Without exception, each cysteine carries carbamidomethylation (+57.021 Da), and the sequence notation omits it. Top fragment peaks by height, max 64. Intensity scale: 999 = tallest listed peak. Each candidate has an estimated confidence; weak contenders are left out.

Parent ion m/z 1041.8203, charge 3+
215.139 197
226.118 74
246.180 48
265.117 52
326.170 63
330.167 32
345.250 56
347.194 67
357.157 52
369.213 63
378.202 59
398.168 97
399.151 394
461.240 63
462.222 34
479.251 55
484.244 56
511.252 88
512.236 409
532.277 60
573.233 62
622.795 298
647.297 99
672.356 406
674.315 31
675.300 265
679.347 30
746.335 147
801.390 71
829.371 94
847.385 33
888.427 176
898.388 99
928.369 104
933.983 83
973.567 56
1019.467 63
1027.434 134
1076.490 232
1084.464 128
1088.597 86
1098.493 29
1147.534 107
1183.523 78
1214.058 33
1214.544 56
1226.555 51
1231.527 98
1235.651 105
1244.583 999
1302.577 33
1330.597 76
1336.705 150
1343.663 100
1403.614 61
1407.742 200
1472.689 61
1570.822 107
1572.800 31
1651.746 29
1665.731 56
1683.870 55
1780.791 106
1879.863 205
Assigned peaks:
y(3)+	347.19
y(4)+	462.22
y(6)+	672.36
y(7)+	801.39
y(8)+	888.43
y(9)+	1019.47
y(10)+	1076.49
y(11)+	1147.53
y(12)+	1244.58
y(12)++	622.80
y(13)+	1343.66
y(14)+	1472.69
y(24)++	1214.06
b(2)+	215.14
b(3)+	378.20
b(4)+	479.25
b(16)+	1651.75
b(17)+	1780.79
b(18)+	1879.86
b(24)++	1226.56
y(3)-NH3+	330.17
y(21)-H2O++	1098.49
b(4)-H2O+	461.24
b(5)-H2O+	532.28
b(6)-H2O+	679.35
PAG internal	226.12
YT internal	265.12
EVP internal	326.17
PAGM internal	357.16
PAGMSE internal	573.23
Candidates, best first:
- TLYTAFGVGSEHSDSVEVPAGMSEPLDAEK [99%]
Mods: none | Elemental formula: C135H207N33O50S | Error: +0.0 ppm | Share of listed intensity explained: 51% | Cleavages seen: 15 of 29 | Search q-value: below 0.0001 | Taxon: Myxococcus xanthus | Order not fixed by the main ion series: T1-L2, A5-F6, G7-V16, P25-L26, A28-K30

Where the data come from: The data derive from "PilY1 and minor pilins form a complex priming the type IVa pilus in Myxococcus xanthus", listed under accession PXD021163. Sample organism: Myxococcus xanthus DK 1622. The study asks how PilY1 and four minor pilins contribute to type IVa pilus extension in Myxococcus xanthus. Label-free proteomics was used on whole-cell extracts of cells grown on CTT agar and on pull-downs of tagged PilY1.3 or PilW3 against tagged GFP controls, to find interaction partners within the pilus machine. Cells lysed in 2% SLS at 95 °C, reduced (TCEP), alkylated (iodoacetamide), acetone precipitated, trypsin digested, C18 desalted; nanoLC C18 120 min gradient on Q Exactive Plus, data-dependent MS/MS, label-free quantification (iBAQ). Recorded for this sample: strain: DK1622 derivative. The proteins underwent trypsin digestion.